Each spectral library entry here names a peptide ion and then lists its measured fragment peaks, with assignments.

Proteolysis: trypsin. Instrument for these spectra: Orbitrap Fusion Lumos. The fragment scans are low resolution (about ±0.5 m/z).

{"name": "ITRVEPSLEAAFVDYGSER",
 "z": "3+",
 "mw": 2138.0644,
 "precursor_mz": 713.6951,
 "peakList": [[171.1,10],[183.2,6],[219.2,16],[247.2,6],[326.3,5],[383.4,6],[391.4,7],[427.3,5],[434.8,6],[439.6,12],[448.4,31,"y4"],[456.2,5],[457.5,7],[471.3,5],[498.3,5],[499.8,7],[505.5,7],[513.4,61,"b9^2"],[526.4,8],[528.1,8],[534.6,5],[540.1,5],[548.9,48,"b10^2"],[554.4,9],[565.2,5],[570.3,12],[575.3,7],[581.6,5],[584.5,25,"b11^2"],[599.5,24,"b5"],[611.3,64,"y5"],[614.5,13],[615.7,6],[625.3,11],[631.6,68],[642.5,6],[643.7,5],[652.5,5],[657.6,7],[661.8,14],[668.2,7],[670.5,9],[672.4,6],[674.8,5],[677.8,7],[682.5,6],[684.2,5],[692.7,6],[696.4,8,"b6"],[719.4,9],[726.3,96,"y6"],[757.4,5],[765.5,15],[774.9,6],[782.7,8],[783.5,44,"b7"],[784.4,7,"b7 iso1"],[799.2,7],[811.6,13],[812.5,5],[825.4,90,"y7"],[832.5,7],[840.7,27],[841.5,47],[846.7,6,"b15^2"],[850.0,5],[866.5,5],[868.6,9,"a8"],[876.7,9],[896.6,60,"b8"],[897.7,29,"b8 iso1"],[898.5,15],[902.6,7],[912.6,7],[930.6,6],[932.7,7],[936.7,7],[946.6,65],[954.6,10],[958.5,5],[972.5,100,"y8"],[983.6,6],[990.5,6],[997.6,7],[1017.7,9],[1025.6,42,"b9"],[1043.5,49,"y9"],[1068.6,11,"a10"],[1096.7,31,"b10"],[1107.7,7],[1114.6,31,"y10"],[1139.7,16,"a11"],[1167.6,70,"b11"],[1169.8,7],[1223.6,8],[1243.6,14,"y11"],[1314.8,19,"b12"],[1321.8,7],[1434.7,6],[1528.8,5,"b14"]]}
Estimated probability: 99%

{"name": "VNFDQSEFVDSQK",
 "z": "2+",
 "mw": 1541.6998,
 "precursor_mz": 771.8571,
 "peakList": [[169.0,6],[186.2,5,"a2"],[197.1,9,"b2-NH3"],[214.2,39,"b2"],[217.2,7],[234.3,8],[258.2,5,"y2-NH3"],[262.2,8],[318.9,13],[328.2,14],[345.3,7,"y3-NH3"],[360.2,5],[361.2,8,"b3"],[362.2,24,"y3"],[377.2,7],[387.4,7],[391.2,13],[430.3,4],[443.2,6],[459.3,13,"b4-NH3 or y4-H2O"],[472.3,4],[475.3,10],[476.3,7],[477.3,36,"y4"],[493.3,4],[505.3,7],[525.4,7],[539.4,7],[544.3,6],[557.3,16],[558.4,4],[559.4,7],[574.4,6],[576.4,25,"y5"],[587.4,5,"b5-NH3"],[589.3,6],[604.3,5,"b5"],[607.3,5],[618.4,5],[636.4,65],[637.4,16],[638.3,4],[643.4,16],[656.4,15,"y11-H2O^2"],[665.3,5],[674.5,6],[687.4,6],[693.4,5],[705.4,9,"y6-H2O"],[718.6,7],[723.5,48,"y6"],[727.5,6],[731.6,7],[735.5,12],[743.4,8],[754.4,12],[763.5,5],[785.4,6],[798.4,14],[800.4,6],[805.5,5],[834.5,12,"y7-H2O"],[838.4,4],[841.5,6],[849.5,19],[850.5,9],[852.5,43,"y7"],[858.5,53],[859.3,14],[912.5,22],[913.5,9],[917.5,5],[921.6,12],[939.5,83,"y8"],[949.5,6,"b8-H2O"],[961.5,5],[967.4,4,"b8"],[978.6,11],[1023.6,5],[1031.5,5],[1041.5,37],[1042.5,9],[1049.6,12,"y9-H2O or b9-NH3"],[1050.6,40],[1057.6,6],[1067.5,37,"y9"],[1071.6,9],[1147.6,7],[1153.7,4],[1155.6,9],[1164.7,17],[1182.5,100,"y10"],[1186.5,23],[1311.6,13,"y11-H2O"],[1329.7,91,"y11"],[1339.7,6],[1426.7,7,"y12-NH3"],[1442.7,17],[1454.7,17],[1461.7,5]]}
Estimated probability: 99%

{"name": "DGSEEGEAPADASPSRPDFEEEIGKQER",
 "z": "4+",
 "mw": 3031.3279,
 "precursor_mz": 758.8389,
 "peakList": [[169.1,1],[173.1,2],[187.2,2],[199.2,2],[242.2,3,"b3-H2O"],[258.1,2],[260.2,3,"b3"],[284.2,3],[298.2,2],[316.2,2],[353.2,2],[355.2,4],[371.2,4,"b4-H2O"],[389.2,2],[426.3,2],[442.3,2],[482.2,2],[500.3,3,"b5-H2O"],[518.3,2,"b5"],[553.5,2],[557.4,2],[564.9,2],[606.6,2],[617.4,5,"y5"],[630.7,2],[632.7,2],[635.7,3],[643.5,1],[656.3,2],[659.4,6],[668.3,2],[670.4,1],[674.3,2],[686.3,3,"b7-H2O"],[693.0,2],[697.7,4],[702.7,2],[706.5,2],[712.0,2],[714.3,2],[719.1,3],[721.5,4],[726.0,3],[728.7,3],[730.5,4,"y6"],[731.6,2,"y6 iso1"],[739.3,3],[741.7,4],[745.4,2],[747.7,7],[750.4,9],[753.8,100,"y20^3"],[764.8,3],[771.5,2],[777.6,33],[780.7,3],[781.6,7],[813.2,2],[814.3,2],[818.7,3],[820.5,2],[827.5,2,"b17^2"],[829.6,3],[833.3,2],[838.8,7],[843.1,2],[859.6,2],[860.8,3],[876.4,6],[882.5,5],[897.3,2],[900.2,3],[909.2,30,"y15^2"],[919.6,2],[935.3,2],[937.3,2],[943.7,2],[945.7,3],[952.7,23,"y16^2"],[958.5,2],[967.5,2],[988.3,27,"y17^2"],[993.9,2],[994.6,3],[999.8,3],[1030.7,2],[1036.8,3],[1045.8,34,"y18^2"],[1072.7,2],[1081.3,28,"y19^2"],[1087.5,2],[1096.6,2],[1120.8,4],[1129.8,64,"y20^2"],[1165.4,8,"y21^2"],[1229.8,1],[1257.9,2],[1264.7,4,"y10"],[1476.8,2],[1528.8,2]]}
Estimated probability: 99%

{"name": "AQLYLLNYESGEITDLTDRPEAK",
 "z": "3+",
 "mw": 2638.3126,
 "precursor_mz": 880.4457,
 "peakList": [[183.1,13],[200.1,37,"b2"],[249.2,13],[277.2,14],[313.2,27,"b3"],[390.3,15],[461.3,10],[501.2,11],[504.4,10],[579.5,10],[587.4,10],[589.6,14],[600.4,26,"y5"],[617.1,11],[621.3,12],[630.5,14],[639.5,12],[647.4,12],[649.6,17],[660.6,12],[665.9,21],[670.0,16],[676.5,12],[680.4,14],[682.7,15],[684.6,14],[699.6,17],[702.3,15],[704.8,12],[715.8,23],[719.7,10],[723.1,14,"y13^2"],[727.1,12],[733.5,12],[735.3,11],[747.4,11],[750.5,17],[754.5,11],[757.5,18],[766.1,38],[767.1,18],[771.7,13],[776.2,22],[779.9,31],[791.4,13],[798.4,21],[809.5,22],[814.6,14],[816.5,33,"y7 or b7"],[818.8,20],[822.5,28],[825.5,14],[831.3,35,"y15^2"],[835.9,29],[840.2,24],[844.6,28],[851.3,25],[854.3,12],[859.5,16],[862.6,17],[871.8,39],[912.7,22,"y16^2 or b16^2"],[922.4,12],[929.6,31,"y8"],[940.1,10],[961.8,20],[969.7,59,"y17^2"],[976.4,11],[995.7,11],[1006.6,11],[1014.7,12],[1017.6,23],[1026.3,100,"y18^2"],[1032.3,11],[1044.6,25,"y9"],[1053.8,12],[1072.6,18],[1082.7,50,"y19^2"],[1112.6,10],[1121.6,10],[1128.6,16,"y10-NH3"],[1131.5,11],[1140.4,11],[1145.6,78,"y10"],[1155.5,19],[1157.6,29],[1164.8,50],[1173.3,11],[1184.8,12],[1186.6,14],[1220.9,33,"y21^2"],[1238.8,10],[1258.7,37,"y11"],[1387.9,14,"y12"],[1433.8,14],[1444.8,42,"y13"],[1513.6,11],[1531.8,67,"y14"],[1660.9,46,"y15"],[1824.1,18,"b16 or y16"]]}
Estimated probability: 99%

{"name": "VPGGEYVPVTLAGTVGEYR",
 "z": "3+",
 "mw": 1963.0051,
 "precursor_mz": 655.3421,
 "peakList": [[280.2,13],[334.2,7],[338.2,10,"y2"],[341.2,9],[400.4,15],[412.3,8,"a5"],[417.7,8],[449.4,7],[456.3,8],[481.2,9],[485.9,7],[491.3,30,"b10-H2O^2"],[499.9,15],[500.7,9],[503.9,8],[507.4,10],[509.3,13],[515.3,7],[524.3,48,"y4"],[525.4,14,"y4 iso1"],[528.1,8],[534.4,8],[537.5,9],[539.5,9],[542.4,12],[543.4,7],[548.0,16,"b11-H2O^2"],[550.3,14],[555.2,7],[557.4,10],[563.4,9],[565.4,10],[570.3,8],[575.4,10],[582.2,9],[584.1,7],[585.4,9],[589.2,7],[593.0,12],[595.6,10],[603.3,33,"b6"],[606.4,9],[610.2,13],[615.3,8],[618.8,8],[620.5,10],[623.4,25,"y5"],[627.4,8],[628.5,16],[633.1,11],[637.4,33],[641.6,11],[647.2,14],[660.4,26],[670.4,13],[673.5,11],[702.4,86,"b7"],[724.4,21,"y6"],[756.5,11],[763.4,18],[769.5,16],[773.5,13],[781.4,100,"y7"],[782.3,10,"y7 iso1"],[789.6,15],[798.5,14],[800.5,7],[834.4,24,"y8-H2O"],[839.1,9],[852.5,63,"y8"],[855.5,7],[865.5,17],[869.6,7],[871.4,9],[881.4,9],[883.4,14],[885.5,8],[898.5,31,"b9"],[900.4,9],[936.6,7],[943.7,7],[947.7,8],[952.6,7],[965.6,20,"y9"],[970.5,18],[978.5,20],[981.6,62,"b10-H2O"],[982.5,10,"b10-H2O iso1"],[999.5,50,"b10"],[1000.5,17,"b10 iso1"],[1014.7,9],[1048.6,14],[1066.6,20,"y10"],[1069.6,7],[1081.6,7],[1099.5,74],[1113.6,38],[1184.7,20],[1198.6,18],[1212.6,78]]}
Estimated probability: 99%